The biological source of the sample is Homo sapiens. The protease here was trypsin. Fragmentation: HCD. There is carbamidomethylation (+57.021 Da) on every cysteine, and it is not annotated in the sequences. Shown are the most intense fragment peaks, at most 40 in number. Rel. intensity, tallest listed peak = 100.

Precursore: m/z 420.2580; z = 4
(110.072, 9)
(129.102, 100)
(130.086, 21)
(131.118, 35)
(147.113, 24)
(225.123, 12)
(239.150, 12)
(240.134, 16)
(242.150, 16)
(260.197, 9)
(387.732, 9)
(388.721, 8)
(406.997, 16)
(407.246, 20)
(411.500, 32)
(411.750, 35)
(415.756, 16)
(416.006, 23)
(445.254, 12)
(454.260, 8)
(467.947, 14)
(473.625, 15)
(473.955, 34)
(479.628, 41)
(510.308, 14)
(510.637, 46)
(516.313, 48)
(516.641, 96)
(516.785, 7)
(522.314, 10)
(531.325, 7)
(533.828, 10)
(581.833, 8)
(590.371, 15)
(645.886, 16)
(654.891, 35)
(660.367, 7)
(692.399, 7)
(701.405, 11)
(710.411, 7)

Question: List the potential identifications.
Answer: LQKEIERHKQKIK
Posterior probability: 99%

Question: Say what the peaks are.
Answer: [(147.113, "y1"), (260.197, "y2"), (533.828, "y8++"), (590.371, "y9++"), (654.891, "y10++"), (479.628, "y11+++"), (522.314, "y12+++"), (242.150, "b2"), (581.833, "b9++"), (129.102, "y1-H2O"), (130.086, "y1-NH3"), (645.886, "y10-H2O++"), (225.123, "b2-NH3"), (701.405, "b11-NH3++"), (415.756, "precursor-H2O++++"), (416.006, "precursor-NH3++++"), (110.072, "imm(H)")]

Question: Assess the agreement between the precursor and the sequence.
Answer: Taking 420.2585 as the calculated m/z, the error equals -1.2 ppm.

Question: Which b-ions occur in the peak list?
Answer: b2 and b9.

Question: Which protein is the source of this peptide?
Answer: ATPase inhibitor, mitochondrial (ATP5IF1, Q9UII2), residues 88 to 100.

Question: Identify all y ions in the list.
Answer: y1, y2, y8, y9, y10, y11 and y12.